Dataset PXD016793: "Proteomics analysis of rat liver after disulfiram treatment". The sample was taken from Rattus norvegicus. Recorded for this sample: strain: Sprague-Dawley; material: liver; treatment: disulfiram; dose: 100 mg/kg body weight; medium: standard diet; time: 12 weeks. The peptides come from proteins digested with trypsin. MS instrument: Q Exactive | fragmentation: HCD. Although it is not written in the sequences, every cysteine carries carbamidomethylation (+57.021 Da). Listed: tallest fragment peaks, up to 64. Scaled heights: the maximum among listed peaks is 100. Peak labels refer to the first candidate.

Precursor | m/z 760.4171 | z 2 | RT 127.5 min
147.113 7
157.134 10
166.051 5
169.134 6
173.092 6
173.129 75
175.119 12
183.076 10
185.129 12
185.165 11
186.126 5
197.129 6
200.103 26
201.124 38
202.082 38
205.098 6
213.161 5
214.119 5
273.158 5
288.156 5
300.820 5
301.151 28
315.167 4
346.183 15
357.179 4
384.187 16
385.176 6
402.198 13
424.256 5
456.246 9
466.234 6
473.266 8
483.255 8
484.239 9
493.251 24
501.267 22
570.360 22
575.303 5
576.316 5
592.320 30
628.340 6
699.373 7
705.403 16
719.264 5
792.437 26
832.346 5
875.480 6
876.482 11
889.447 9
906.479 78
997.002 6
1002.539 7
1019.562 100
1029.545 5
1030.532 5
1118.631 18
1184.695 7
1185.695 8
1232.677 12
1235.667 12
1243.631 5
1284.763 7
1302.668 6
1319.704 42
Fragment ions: 175.119 is y1; 346.183 is y3; 493.251 is y4; 592.320 is y5; 705.403 is y6; 792.437 is y7; 906.479 is y8; 1019.562 is y9; 1118.631 is y10; 1232.677 is y11; 1319.704 is y12; 201.124 is b2; 288.156 is b3; 402.198 is b4; 501.267 is b5; 889.447 is y8-NH3; 1002.539 is y9-NH3; 1302.668 is y12-NH3; 384.187 is b4-H2O; 385.176 is b4-NH3; 483.255 is b5-H2O; 484.239 is b5-NH3; 173.129 is a2; 185.165 is int. VI-CO; 202.082 is int. SN; 205.098 is int. FG; 213.161 is int. VI; 214.119 is int. NV; 301.151 is int. VSN; 315.167 is int. INS
Sequence: TVSNVINSIVFGNR
Est. probability: 0.99
Error: +2.8 ppm
Explained intensity: 72%
Cleavages seen: 11 of 13
Species: Rattus norvegicus
Measured neutral mass: 1518.820 Da
Residues the ladder does not order: T1-V2, G12-N13